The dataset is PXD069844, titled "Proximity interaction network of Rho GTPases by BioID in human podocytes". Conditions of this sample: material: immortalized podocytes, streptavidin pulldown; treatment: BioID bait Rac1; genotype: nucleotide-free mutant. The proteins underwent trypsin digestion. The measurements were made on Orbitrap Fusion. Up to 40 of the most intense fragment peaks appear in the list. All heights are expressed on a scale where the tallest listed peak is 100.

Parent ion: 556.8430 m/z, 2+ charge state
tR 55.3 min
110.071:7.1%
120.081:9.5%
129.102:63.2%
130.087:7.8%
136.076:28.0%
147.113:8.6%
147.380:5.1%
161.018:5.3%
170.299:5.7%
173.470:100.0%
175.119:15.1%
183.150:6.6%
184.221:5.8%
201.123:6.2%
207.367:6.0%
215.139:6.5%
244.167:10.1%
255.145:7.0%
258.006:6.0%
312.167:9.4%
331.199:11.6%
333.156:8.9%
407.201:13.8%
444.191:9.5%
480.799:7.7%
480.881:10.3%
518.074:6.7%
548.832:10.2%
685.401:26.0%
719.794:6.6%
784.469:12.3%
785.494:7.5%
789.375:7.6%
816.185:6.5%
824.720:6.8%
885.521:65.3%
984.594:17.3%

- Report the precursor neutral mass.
  1111.671 Da, calculated as (m/z − 1.00728) × 2.

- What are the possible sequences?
  KVTVNVLSPR 99%

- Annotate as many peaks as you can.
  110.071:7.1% [unknown]
120.081:9.5% [unknown]
129.102:63.2% [unknown]
130.087:7.8% [unknown]
136.076:28.0% [unknown]
147.113:8.6% [unknown]
147.380:5.1% [unknown]
161.018:5.3% [unknown]
170.299:5.7% [unknown]
173.470:100.0% [unknown]
175.119:15.1% [y1]
183.150:6.6% [unknown]
184.221:5.8% [unknown]
201.123:6.2% [unknown]
207.367:6.0% [unknown]
215.139:6.5% [unknown]
244.167:10.1% [unknown]
255.145:7.0% [y2-NH3]
258.006:6.0% [unknown]
312.167:9.4% [unknown]
331.199:11.6% [unknown]
333.156:8.9% [unknown]
407.201:13.8% [unknown]
444.191:9.5% [unknown]
480.799:7.7% [unknown]
480.881:10.3% [unknown]
518.074:6.7% [unknown]
548.832:10.2% [unknown]
685.401:26.0% [y6]
719.794:6.6% [unknown]
784.469:12.3% [y7]
785.494:7.5% [unknown]
789.375:7.6% [unknown]
816.185:6.5% [unknown]
824.720:6.8% [unknown]
885.521:65.3% [y8]
984.594:17.3% [y9]

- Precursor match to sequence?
  +0.1 ppm, based on a calculated m/z of 556.8429.

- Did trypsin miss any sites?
  The number of missed sites is 1: after K1.

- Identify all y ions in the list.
  y1, y6, y7, y8 and y9.